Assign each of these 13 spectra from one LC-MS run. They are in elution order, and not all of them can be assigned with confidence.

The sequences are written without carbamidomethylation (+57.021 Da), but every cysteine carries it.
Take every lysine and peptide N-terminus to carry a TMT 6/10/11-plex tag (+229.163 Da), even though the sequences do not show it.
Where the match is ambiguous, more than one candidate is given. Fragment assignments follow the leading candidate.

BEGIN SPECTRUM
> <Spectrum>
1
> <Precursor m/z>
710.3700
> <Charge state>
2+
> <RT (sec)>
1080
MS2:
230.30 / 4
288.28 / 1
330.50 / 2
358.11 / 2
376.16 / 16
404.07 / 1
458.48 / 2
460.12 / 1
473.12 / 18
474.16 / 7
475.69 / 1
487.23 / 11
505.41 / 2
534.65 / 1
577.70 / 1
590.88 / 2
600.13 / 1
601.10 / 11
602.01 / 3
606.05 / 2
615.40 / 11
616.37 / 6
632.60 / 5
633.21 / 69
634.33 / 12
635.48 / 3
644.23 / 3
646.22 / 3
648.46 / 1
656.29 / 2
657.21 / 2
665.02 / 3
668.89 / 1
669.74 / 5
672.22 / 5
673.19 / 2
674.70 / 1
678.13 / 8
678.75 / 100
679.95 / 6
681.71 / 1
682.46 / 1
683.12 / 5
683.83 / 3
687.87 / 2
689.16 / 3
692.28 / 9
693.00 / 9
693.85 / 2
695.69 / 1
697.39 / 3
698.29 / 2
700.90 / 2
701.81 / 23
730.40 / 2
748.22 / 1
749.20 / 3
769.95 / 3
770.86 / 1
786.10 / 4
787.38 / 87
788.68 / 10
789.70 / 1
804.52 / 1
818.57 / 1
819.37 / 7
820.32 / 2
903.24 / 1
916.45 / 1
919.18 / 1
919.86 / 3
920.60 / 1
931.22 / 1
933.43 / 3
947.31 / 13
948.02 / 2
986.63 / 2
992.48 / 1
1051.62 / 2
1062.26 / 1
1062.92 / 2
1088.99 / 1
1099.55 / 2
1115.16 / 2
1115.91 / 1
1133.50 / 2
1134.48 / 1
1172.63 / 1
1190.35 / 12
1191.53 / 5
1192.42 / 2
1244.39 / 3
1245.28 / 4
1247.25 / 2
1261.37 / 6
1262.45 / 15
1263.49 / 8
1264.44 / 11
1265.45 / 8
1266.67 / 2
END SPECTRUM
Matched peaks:
* 376.16 = y1
* 473.12 = y2
* 474.16 = y2 M+1
* 487.23 = b3
* 601.10 = b4
* 602.01 = b4 M+1
* 615.40 = y3-H2O
* 633.21 = y3
* 634.33 = y3 M+1
* 644.23 = a5
* 672.22 = b5
* 673.19 = b5 M+1
* 787.38 = b6
* 819.37 = y5
* 820.32 = y5 M+1
* 933.43 = y6
* 947.31 = b7
* 1133.50 = y8
* 1134.48 = y8 M+1
Proposed peptide: GAQ(+0.98)NADCPK
Match probability: 0.98

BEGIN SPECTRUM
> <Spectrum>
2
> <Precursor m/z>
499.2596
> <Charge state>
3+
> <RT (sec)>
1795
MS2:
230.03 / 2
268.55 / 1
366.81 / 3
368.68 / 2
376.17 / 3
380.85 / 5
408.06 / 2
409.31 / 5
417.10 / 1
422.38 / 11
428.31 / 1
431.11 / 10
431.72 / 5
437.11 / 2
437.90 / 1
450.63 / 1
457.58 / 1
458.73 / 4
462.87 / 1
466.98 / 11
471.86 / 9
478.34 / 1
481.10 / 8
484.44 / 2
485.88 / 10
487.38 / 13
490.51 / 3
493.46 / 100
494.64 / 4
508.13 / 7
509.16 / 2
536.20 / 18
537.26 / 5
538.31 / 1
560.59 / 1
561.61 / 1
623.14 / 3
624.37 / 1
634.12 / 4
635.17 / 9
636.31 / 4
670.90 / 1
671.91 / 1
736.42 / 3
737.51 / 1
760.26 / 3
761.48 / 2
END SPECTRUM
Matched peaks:
* 376.17 = y1
* 422.38 = b5-H2O^2
* 431.11 = b5^2
* 471.86 = b6-H2O^2
* 485.88 = y6-H2O^2
* 493.46 = prec-H2O^3
* 508.13 = b2
* 509.16 = b2 M+1
* 536.20 = y2
* 537.26 = y2 M+1
* 623.14 = b3
* 635.17 = y3
* 636.31 = y3 M+1
* 736.42 = y4
* 737.51 = y4 M+1
* 760.26 = b4
Proposed peptide: YDDHTVCK
Match probability: 0.98

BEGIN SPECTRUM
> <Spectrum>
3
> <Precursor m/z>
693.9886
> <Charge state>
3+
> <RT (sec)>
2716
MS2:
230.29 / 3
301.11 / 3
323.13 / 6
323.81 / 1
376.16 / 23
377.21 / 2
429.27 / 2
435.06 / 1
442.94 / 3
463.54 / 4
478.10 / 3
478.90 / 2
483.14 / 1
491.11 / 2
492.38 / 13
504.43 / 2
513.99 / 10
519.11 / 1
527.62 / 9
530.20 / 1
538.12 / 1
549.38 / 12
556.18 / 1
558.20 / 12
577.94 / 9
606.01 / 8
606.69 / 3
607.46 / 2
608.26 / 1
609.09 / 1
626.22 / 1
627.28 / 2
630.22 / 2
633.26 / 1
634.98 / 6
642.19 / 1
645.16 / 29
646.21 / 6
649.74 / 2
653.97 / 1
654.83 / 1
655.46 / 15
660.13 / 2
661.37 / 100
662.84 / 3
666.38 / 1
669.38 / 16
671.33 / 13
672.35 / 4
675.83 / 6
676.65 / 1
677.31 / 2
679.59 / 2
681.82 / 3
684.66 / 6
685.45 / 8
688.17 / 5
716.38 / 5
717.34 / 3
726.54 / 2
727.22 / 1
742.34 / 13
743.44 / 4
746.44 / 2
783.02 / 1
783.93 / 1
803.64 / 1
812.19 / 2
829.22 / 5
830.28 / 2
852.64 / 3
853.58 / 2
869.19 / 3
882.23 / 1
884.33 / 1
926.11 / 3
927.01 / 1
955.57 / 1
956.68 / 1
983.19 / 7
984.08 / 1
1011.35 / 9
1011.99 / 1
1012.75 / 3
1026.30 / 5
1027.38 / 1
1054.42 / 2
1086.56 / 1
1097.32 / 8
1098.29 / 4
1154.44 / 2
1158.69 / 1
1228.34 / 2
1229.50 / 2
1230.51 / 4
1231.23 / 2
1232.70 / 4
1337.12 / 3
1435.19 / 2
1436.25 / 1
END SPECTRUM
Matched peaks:
* 323.13 = y4^2
* 376.16 = y1
* 377.21 = y1 M+1
* 463.54 = y7^2
* 478.10 = b9^2
* 491.11 = y2
* 492.38 = y8^2
* 513.99 = b10^2 or y10-H3PO4^2
* 527.62 = y9^2
* 549.38 = b11^2
* 577.94 = b12^2
* 645.16 = y4
* 646.21 = y4 M+1
* 661.37 = prec-H3PO4^3
* 669.38 = b15-H3PO4^2
* 685.45 = y16-H3PO4^2
* 852.64 = b18^2
* 869.19 = y6
* 926.11 = y7
* 927.01 = y7 M+1
* 983.19 = y8
* 984.08 = y8 M+1
* 1026.30 = b10
* 1097.32 = b11
* 1098.29 = b11 M+1
* 1154.44 = b12
Proposed peptide: YYGGGGGGGAAGGGS(+79.97)PGDK
Match probability: 0.99

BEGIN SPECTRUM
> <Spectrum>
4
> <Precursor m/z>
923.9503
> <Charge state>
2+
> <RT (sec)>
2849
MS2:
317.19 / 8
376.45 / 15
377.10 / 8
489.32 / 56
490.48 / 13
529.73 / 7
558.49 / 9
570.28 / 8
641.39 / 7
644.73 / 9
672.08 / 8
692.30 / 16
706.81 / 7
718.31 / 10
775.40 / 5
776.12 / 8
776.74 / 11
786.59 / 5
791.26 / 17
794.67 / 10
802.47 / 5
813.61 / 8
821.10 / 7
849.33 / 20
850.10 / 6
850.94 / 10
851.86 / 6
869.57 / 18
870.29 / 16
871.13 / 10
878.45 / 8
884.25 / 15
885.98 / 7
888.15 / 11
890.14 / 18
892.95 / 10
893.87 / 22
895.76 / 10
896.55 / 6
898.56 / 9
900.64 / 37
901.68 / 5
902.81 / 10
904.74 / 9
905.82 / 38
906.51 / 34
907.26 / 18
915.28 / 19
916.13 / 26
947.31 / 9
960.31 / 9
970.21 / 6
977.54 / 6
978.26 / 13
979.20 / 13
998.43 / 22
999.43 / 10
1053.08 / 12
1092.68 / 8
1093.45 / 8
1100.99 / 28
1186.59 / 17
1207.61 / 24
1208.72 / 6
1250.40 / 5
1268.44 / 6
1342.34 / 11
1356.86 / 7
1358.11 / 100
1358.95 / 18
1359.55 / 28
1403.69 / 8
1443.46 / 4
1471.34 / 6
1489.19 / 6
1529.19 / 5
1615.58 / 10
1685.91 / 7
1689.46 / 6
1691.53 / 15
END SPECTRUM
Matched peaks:
* 317.19 = b1
* 376.45 = y1
* 489.32 = y2
* 490.48 = y2 M+1
* 849.33 = y6
* 870.29 = b5
* 871.13 = b5 M+1
* 915.28 = prec-H2O^2
* 977.54 = y7
* 998.43 = b6
* 999.43 = b6 M+1
* 1092.68 = y8
* 1186.59 = b8
* 1207.61 = y9
* 1208.72 = y9 M+1
Proposed peptide: SYCN(+0.98)DQSTGDIK
Match probability: 0.70
Other contenders: SYCNDQ(+0.98)STGDIK (prob. 0.25)

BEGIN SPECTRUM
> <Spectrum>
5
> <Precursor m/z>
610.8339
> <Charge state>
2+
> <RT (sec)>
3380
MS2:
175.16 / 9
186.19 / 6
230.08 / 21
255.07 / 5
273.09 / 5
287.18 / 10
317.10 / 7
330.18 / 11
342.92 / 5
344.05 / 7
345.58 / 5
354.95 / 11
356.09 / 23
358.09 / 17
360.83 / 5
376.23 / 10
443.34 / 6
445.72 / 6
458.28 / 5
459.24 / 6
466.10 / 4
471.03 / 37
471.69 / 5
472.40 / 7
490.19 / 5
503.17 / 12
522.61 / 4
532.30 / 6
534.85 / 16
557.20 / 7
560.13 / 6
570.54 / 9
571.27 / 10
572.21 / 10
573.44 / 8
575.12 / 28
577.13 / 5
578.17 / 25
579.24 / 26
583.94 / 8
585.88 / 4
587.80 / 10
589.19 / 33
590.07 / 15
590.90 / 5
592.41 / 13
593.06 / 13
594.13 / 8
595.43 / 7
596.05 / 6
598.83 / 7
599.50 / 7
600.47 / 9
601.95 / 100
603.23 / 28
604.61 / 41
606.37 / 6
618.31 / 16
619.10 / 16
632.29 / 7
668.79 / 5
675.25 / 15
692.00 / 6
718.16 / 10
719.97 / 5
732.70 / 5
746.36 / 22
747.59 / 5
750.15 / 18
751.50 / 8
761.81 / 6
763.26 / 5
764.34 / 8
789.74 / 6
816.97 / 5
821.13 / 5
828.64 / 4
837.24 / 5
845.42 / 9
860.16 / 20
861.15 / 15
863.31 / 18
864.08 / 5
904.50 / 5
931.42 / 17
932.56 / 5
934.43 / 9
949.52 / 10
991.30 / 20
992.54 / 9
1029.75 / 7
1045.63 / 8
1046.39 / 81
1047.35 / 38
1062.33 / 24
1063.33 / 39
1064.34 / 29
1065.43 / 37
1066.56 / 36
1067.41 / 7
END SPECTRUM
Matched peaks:
* 273.09 = y2-NH3
* 287.18 = b1
* 330.18 = a2
* 344.05 = y3-NH3
* 358.09 = b2
* 471.03 = b3
* 601.95 = prec-H2O^2
* 603.23 = y6
* 618.31 = b4
* 675.25 = b5
* 746.36 = b6
* 750.15 = y7
* 863.31 = y8
* 931.42 = b8
* 932.56 = b8 M+1
* 934.43 = y9
* 1046.39 = b9
* 1047.35 = b9 M+1
Proposed peptide: GALFGANAN(+0.98)R
Match probability: 0.98

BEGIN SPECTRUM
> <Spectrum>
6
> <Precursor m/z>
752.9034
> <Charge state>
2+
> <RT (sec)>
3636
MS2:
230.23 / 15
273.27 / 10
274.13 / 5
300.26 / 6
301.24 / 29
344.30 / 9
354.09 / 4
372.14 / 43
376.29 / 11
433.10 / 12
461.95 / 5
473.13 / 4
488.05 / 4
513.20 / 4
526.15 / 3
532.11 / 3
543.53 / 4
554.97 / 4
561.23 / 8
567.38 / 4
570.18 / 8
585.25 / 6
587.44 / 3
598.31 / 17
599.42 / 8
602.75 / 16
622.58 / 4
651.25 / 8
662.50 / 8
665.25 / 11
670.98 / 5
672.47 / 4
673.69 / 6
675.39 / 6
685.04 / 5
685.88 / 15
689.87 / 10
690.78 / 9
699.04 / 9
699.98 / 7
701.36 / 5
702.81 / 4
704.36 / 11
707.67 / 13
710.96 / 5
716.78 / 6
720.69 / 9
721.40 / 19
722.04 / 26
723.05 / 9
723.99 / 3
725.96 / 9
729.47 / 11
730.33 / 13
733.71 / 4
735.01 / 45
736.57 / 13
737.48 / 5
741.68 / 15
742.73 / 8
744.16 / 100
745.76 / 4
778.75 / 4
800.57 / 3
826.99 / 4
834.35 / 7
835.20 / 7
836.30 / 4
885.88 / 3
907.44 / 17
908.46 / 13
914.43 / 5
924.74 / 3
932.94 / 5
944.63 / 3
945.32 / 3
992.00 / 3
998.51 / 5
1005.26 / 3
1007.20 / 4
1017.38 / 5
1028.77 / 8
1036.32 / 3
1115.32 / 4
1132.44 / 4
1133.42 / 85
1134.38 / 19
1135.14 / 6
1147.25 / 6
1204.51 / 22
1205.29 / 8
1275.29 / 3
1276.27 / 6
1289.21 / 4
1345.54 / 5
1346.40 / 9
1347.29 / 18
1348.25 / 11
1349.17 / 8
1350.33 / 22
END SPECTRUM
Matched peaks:
* 273.27 = a1
* 301.24 = b1
* 344.30 = a2
* 354.09 = b2-H2O
* 372.14 = b2
* 376.29 = y1
* 433.10 = y2
* 561.23 = y3
* 598.31 = b4
* 599.42 = b4 M+1
* 602.75 = y8^2
* 704.36 = y4-NH3
* 721.40 = y4
* 744.16 = prec-H2O^2
* 907.44 = y5
* 1036.32 = y6
* 1133.42 = y7
* 1134.38 = y7 M+1
* 1204.51 = y8
Proposed peptide: AAPQ(+0.98)WCQGK
Match probability: 0.98

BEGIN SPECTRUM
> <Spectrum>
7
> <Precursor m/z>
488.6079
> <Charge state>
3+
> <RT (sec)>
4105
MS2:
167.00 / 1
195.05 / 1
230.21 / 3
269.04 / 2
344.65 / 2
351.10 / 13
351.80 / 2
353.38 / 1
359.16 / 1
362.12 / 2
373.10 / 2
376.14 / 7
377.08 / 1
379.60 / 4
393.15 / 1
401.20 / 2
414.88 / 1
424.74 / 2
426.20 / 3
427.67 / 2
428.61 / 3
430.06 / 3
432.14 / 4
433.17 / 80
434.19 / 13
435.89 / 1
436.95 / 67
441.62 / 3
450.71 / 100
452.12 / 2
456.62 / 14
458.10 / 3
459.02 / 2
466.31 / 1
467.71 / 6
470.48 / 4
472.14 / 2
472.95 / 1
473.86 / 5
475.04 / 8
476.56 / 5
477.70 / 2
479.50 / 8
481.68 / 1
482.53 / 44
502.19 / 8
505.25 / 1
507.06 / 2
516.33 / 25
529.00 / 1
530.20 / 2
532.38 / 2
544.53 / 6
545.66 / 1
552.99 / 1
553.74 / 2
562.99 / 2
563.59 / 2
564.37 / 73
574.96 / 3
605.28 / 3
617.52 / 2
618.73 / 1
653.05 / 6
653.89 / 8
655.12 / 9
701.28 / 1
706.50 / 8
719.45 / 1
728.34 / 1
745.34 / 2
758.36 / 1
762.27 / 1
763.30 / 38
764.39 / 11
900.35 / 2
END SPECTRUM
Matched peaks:
* 351.10 = y4^2
* 376.14 = y1
* 377.08 = y1 M+1
* 379.60 = y5^2
* 433.17 = y2
* 434.19 = y2 M+1
* 450.71 = b6^2
* 458.10 = b2
* 482.53 = prec-H2O^3
* 516.33 = b7^2
* 564.37 = y3
* 605.28 = b3
* 745.34 = b5-H2O
* 763.30 = b5
* 764.39 = b5 M+1
* 900.35 = b6
Proposed peptide: EVFTGHMGK
Match probability: 0.99

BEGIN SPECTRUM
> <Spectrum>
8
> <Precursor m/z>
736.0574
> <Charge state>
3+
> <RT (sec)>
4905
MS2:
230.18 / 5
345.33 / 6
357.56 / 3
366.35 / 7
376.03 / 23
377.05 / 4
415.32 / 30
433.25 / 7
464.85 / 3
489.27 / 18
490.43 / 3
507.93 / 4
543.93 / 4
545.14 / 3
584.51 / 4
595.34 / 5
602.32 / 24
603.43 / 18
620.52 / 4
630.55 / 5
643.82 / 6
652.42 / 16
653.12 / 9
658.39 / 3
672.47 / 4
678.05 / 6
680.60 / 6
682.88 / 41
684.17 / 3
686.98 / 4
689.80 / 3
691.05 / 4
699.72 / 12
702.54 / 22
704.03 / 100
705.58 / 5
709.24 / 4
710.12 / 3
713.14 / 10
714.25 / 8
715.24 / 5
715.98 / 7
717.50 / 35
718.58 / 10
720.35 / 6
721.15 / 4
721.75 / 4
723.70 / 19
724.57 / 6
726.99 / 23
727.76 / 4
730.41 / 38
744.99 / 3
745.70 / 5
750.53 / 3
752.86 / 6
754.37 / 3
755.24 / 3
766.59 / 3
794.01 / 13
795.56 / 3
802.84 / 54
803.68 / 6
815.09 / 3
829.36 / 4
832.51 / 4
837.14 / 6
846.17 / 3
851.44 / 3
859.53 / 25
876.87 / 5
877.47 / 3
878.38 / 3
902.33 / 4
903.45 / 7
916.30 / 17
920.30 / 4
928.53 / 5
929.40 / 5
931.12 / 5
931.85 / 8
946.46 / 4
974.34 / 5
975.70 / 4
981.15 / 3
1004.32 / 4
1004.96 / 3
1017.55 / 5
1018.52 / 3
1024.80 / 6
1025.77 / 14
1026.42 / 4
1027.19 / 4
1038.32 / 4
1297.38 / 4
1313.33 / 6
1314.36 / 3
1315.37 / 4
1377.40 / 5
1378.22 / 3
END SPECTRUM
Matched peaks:
* 376.03 = y1
* 377.05 = y1 M+1
* 415.32 = b5^2
* 489.27 = y2
* 490.43 = y2 M+1
* 602.32 = y3
* 652.42 = b9^2
* 717.50 = y4
* 718.58 = y4 M+1
* 794.01 = b12-H2O^2
* 802.84 = b12^2
* 859.53 = b13^2
* 903.45 = y6
* 916.30 = b14^2
* 928.53 = b6
* 931.85 = y14^2
* 1017.55 = y7
* 1018.52 = y7 M+1
Proposed peptide: DRVNDVCTNGQ(+0.98)DLIK
Match probability: 0.70
Other contenders: DRVNDVCTN(+0.98)GQDLIK (prob. 0.25)

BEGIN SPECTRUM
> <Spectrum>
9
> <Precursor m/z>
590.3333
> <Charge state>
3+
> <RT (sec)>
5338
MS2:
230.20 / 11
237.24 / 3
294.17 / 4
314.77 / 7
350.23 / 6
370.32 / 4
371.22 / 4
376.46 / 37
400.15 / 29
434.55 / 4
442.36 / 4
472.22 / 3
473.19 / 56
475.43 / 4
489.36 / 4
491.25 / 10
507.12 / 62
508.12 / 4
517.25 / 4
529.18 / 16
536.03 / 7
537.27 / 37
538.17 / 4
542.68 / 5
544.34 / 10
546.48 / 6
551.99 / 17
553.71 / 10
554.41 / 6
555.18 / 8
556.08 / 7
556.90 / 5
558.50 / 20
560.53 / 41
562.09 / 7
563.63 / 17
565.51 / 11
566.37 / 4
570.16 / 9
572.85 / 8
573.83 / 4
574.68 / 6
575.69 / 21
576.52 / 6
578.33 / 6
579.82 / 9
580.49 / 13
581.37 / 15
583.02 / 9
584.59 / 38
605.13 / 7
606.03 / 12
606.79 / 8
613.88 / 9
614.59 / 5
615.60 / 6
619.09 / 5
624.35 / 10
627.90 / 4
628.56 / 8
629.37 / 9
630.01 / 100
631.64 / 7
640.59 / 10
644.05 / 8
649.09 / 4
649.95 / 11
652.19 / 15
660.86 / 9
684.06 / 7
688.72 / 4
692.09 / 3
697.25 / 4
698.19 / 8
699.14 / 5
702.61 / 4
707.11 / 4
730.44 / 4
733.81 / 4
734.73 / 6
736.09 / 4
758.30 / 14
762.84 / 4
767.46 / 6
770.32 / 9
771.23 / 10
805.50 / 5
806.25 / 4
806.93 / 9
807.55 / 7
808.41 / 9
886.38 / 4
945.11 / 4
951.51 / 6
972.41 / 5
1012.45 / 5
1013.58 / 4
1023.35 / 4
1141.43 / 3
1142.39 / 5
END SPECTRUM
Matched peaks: -
Proposed peptide: no confident match

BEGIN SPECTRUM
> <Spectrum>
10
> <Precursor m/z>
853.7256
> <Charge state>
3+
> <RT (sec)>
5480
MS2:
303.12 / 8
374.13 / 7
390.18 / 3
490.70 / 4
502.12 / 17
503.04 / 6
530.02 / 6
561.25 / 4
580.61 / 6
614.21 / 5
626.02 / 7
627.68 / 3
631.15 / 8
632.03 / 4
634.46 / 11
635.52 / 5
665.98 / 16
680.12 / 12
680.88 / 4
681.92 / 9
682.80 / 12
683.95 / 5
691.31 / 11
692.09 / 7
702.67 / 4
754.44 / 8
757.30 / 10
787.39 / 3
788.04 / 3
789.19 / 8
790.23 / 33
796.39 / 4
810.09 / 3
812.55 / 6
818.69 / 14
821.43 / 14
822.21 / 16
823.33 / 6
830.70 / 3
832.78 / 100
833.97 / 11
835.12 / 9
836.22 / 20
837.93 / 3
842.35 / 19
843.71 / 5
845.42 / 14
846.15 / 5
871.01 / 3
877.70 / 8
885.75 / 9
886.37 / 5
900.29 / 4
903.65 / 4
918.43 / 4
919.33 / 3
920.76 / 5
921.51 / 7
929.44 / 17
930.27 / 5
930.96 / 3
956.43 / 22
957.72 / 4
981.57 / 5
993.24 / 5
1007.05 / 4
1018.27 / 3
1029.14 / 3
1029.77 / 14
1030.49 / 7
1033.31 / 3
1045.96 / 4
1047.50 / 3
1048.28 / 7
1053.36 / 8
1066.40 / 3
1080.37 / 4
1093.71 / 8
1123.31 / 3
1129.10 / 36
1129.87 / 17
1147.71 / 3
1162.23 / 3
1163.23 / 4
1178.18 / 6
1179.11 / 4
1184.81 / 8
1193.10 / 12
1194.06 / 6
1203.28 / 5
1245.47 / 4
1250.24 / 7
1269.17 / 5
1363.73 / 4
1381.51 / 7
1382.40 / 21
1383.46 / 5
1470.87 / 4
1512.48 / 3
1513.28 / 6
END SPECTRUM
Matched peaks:
* 303.12 = y2
* 374.13 = y3
* 502.12 = y4
* 503.04 = y4 M+1
* 631.15 = y5
* 632.03 = y5 M+1
* 691.31 = b10^2
* 757.30 = b11^2
* 789.19 = y7
* 821.43 = b12^2
* 885.75 = b13^2
* 918.43 = y8
* 919.33 = y8 M+1
* 929.44 = b14^2
* 1029.77 = b16^2
* 1030.49 = y9-NH3
* 1047.50 = y9
* 1053.36 = b7
* 1093.71 = b17^2
* 1129.10 = b18^2
* 1193.10 = b19^2
Proposed peptide: LYSCGDQNTLMEESAEQAQR
Match probability: 0.90

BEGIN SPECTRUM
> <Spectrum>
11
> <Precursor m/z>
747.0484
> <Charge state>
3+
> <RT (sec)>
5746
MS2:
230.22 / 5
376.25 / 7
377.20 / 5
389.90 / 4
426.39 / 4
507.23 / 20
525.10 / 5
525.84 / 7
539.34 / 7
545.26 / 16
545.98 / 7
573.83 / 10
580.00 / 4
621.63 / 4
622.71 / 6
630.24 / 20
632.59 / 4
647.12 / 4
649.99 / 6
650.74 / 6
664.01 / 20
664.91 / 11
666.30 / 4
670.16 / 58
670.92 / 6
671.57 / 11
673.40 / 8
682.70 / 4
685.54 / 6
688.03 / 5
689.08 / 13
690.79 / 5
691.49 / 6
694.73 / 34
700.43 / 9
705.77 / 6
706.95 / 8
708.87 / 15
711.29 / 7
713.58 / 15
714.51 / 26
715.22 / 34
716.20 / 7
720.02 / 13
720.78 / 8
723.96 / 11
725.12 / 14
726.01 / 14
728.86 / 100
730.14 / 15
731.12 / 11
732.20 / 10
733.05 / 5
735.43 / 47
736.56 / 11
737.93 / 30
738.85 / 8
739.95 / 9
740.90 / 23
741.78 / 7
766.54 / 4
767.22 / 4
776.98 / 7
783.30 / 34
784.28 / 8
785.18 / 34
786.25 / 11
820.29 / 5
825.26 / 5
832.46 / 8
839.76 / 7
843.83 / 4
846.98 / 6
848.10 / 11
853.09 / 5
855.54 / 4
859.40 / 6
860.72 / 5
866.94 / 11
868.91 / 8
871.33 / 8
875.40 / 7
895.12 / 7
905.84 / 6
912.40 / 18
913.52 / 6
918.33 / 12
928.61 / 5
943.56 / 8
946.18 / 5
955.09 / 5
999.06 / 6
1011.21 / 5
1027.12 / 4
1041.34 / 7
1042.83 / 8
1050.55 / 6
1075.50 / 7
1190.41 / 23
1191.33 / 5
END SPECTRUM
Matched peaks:
* 376.25 = y1
* 507.23 = y2
* 545.26 = b3
* 670.16 = y3
* 673.40 = b5
* 690.79 = y9^2
* 728.86 = b12^2
* 783.30 = y4
* 784.28 = y4 M+1
* 785.18 = b13^2
* 848.10 = y13^2
* 859.40 = b7
* 866.94 = b14^2
* 912.40 = y5
* 913.52 = y5 M+1
* 1075.50 = b9
* 1190.41 = b10
* 1191.33 = b10 M+1
Proposed peptide: SLDGASVSEN(+0.98)HEIYMK
Match probability: 0.95

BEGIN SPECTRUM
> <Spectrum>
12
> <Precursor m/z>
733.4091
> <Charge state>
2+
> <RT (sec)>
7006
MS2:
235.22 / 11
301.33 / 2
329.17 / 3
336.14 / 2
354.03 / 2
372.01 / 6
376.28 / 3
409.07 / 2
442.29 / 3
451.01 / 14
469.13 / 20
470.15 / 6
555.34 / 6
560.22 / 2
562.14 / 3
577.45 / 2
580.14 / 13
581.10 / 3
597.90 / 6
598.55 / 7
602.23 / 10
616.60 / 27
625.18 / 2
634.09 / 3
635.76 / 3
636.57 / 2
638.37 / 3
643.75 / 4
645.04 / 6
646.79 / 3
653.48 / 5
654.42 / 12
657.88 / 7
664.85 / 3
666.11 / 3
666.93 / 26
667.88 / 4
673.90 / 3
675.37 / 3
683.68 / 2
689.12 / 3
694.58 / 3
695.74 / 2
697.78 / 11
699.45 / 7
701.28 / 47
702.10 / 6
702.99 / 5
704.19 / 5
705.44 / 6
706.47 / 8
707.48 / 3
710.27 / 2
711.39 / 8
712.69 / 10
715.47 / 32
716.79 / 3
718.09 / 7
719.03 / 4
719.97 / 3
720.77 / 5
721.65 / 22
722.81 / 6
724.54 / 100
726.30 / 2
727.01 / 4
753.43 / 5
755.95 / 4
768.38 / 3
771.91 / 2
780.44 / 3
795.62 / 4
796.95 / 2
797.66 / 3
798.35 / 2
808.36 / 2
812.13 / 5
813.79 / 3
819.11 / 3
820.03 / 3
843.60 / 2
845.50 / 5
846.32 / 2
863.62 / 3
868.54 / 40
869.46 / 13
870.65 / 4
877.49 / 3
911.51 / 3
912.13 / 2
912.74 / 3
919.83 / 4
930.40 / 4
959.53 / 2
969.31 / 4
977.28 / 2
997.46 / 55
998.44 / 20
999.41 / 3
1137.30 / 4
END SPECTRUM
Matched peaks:
* 235.22 = y2
* 329.17 = b1
* 372.01 = y3
* 442.29 = b2
* 451.01 = y4-H2O
* 469.13 = y4
* 470.15 = y4 M+1
* 555.34 = b3
* 580.14 = y5-H2O
* 581.10 = y5-H2O M+1
* 616.60 = b9^2
* 654.42 = b4
* 666.93 = b10^2
* 724.54 = prec-H2O^2
* 753.43 = b5
* 868.54 = b6
* 869.46 = b6 M+1
* 997.46 = b7
* 998.44 = b7 M+1
Proposed peptide: VLLVVDEPHTD
Match probability: 0.99

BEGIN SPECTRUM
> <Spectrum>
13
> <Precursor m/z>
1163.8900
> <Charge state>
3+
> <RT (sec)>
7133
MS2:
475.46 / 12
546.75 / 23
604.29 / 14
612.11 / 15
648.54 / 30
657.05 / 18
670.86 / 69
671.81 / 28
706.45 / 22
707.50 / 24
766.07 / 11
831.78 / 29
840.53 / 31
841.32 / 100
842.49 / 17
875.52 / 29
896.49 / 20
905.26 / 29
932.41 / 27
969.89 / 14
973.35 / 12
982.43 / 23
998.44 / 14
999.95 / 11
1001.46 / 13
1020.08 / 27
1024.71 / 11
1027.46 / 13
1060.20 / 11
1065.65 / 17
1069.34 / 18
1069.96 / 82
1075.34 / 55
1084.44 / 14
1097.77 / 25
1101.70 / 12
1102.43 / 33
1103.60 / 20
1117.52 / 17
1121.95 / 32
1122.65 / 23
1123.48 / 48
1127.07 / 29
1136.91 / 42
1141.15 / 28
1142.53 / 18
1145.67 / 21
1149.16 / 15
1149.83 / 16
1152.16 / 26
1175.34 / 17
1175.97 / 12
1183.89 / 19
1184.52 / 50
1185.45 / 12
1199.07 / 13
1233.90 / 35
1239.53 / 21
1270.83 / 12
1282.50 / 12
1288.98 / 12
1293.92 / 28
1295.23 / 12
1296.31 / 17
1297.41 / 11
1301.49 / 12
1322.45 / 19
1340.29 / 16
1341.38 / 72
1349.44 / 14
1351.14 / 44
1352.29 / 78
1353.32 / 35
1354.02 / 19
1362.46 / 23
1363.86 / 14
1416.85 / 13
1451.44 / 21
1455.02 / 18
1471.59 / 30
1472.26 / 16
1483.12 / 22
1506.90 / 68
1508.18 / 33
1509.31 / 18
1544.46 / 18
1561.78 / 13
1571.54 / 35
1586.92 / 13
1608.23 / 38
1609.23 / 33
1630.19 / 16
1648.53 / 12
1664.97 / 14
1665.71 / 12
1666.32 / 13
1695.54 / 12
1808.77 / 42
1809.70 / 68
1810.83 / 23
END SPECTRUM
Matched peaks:
* 670.86 = b11^2
* 706.45 = b5
* 841.32 = b14^2
* 905.26 = y18^2
* 1001.46 = b8
* 1020.08 = b18^2
* 1069.96 = b19^2
* 1075.34 = y21^2
* 1084.44 = b9-H2O
* 1102.43 = b9
* 1103.60 = b9 M+1
* 1122.65 = y10
* 1184.52 = b22^2
* 1233.90 = b23^2
* 1239.53 = b10
* 1322.45 = b11-H2O
* 1472.26 = y28^2
* 1506.90 = b28^2
* 1508.18 = y29^2
* 1561.78 = b29-H2O^2
* 1586.92 = y31^2
* 1808.77 = y18
Proposed peptide: SASACPTPTHTPQDSLTGVGGDVQEAFAQSSR selected as M+1
Match probability: 0.30
Other contenders: SASACPTPTHTPQ(+0.98)DSLTGVGGDVQEAFAQSSR (prob. 0.30); SASACPTPTHTPQDSLTGVGGDVQEAFAQ(+0.98)SSR (prob. 0.20); SASACPTPTHTPQDSLTGVGGDVQ(+0.98)EAFAQSSR (prob. 0.05)

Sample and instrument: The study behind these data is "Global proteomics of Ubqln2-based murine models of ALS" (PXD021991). The study covers Homo sapiens and Mus musculus. The sample: material: hippocampus; tmt channels: Ubqln2 knockout and wild type littermates mixed; method: TMT10-plex SPS-MS3, Orbitrap Fusion; fraction: 11. The protein sample was treated with trypsin for digestion. Fragment ions were generated by CID. Fragments were measured at unit resolution, so match them within 0.5 m/z.